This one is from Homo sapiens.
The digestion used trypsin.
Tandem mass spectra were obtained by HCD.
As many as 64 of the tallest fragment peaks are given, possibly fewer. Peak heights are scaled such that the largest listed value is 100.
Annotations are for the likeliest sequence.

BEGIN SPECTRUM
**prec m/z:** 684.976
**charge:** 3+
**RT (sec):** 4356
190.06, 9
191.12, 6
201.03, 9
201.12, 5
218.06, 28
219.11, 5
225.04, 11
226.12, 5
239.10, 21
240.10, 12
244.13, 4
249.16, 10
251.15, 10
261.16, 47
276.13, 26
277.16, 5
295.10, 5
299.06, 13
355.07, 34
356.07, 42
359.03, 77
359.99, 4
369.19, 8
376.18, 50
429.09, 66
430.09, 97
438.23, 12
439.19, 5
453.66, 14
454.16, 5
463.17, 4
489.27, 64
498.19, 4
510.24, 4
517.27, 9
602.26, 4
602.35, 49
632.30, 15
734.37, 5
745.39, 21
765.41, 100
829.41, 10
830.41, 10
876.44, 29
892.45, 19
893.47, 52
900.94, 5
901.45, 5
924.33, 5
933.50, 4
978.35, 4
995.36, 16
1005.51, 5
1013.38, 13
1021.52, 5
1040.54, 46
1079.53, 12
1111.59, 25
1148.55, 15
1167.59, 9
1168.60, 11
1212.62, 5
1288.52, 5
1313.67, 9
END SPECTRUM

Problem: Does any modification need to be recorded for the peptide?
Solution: Yes, the peptide has carbamidomethylation on C2 and oxidation on M7.

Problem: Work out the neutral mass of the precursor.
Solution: 2051.906 Da, the result of (m/z minus 1.00728) times 3.

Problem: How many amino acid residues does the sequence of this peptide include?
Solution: Peptide length = 18 residues.

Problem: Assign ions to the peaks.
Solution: 261.16 (y_2 +NK); 376.18 (y_3 +D); 489.27 (y_4 +I); 602.35 (y_5 +I); 765.41 (y_6 +Y); 893.47 (y_7 +Q); 1040.54 (y_8 +F); 1111.59 (y_9 +A); 1212.62 (y_10 +T); 1313.67 (y_11 +T); 218.06 (b_2 +GC[Carbamidomethyl]); 1013.38 (b_10); 1288.52 (b_12 +FQ); 244.13 (y_2-NH3); 876.44 (y_7-NH3); 438.23 (y_7-H2O++); 924.33 (b_9-H2O); 995.36 (b_10-H2O); 190.06 (a_2); 191.12 (int. AF-CO); 219.11 (int. AF); 249.16 (int. YI-CO); 276.13 (int. FQ); 277.16 (int. YI); 439.19 (int. FQY); 510.24 (int. AFQY)

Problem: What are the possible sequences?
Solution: {"GC[Carbamidomethyl]NGGFM[Oxidation]TTAFQYIIDNK": "99%"}